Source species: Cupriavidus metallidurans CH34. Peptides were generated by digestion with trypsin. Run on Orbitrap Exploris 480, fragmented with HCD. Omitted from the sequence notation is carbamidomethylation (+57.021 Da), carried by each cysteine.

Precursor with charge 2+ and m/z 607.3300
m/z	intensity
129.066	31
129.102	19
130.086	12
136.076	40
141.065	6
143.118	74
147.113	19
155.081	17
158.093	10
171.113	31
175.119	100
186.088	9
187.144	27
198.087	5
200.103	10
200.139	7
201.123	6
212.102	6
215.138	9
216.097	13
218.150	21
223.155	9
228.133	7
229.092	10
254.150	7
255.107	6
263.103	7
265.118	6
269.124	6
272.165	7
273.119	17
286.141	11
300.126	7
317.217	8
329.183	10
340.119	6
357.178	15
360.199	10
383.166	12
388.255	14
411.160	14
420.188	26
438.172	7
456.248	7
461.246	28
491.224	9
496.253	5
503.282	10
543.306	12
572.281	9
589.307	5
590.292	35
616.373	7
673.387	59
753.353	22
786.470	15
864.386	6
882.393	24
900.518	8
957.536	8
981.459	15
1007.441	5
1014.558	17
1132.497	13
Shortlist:
  AGAGGNIGLDAVAK	99%
Modified residues: none
Molecular formula: C51H88N16O18
Calculated monoisotopic mass: 1212.6463 Da
Error: -0.7 ppm
Share of listed intensity explained: 33%
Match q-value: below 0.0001
From protein: Extra-cytoplasmic solute receptor (bugT, Q1LFR3)
Residues: 86-99
Organism: Cupriavidus metallidurans
Neutral mass: 1212.645 Da
Residues the ladder does not order: A1-G2, G8-L9
Explained peaks: 147.113 = y1, 218.150 = y2, 317.217 = y3, 388.255 = y4, 503.282 = y5, 673.387 = y7, 786.470 = y8, 900.518 = y9, 957.536 = y10, 1014.558 = y11, 543.306 = y12++, 129.066 = b2, 200.103 = b3, 129.102 = y1-H2O, 130.086 = y1-NH3, 200.139 = y2-H2O, 201.123 = y2-NH3, 411.160 = b6-NH3, 186.088 = int. GAG, 229.092 = int. GGN, 286.141 = int. GLD, 357.178 = int. GLDA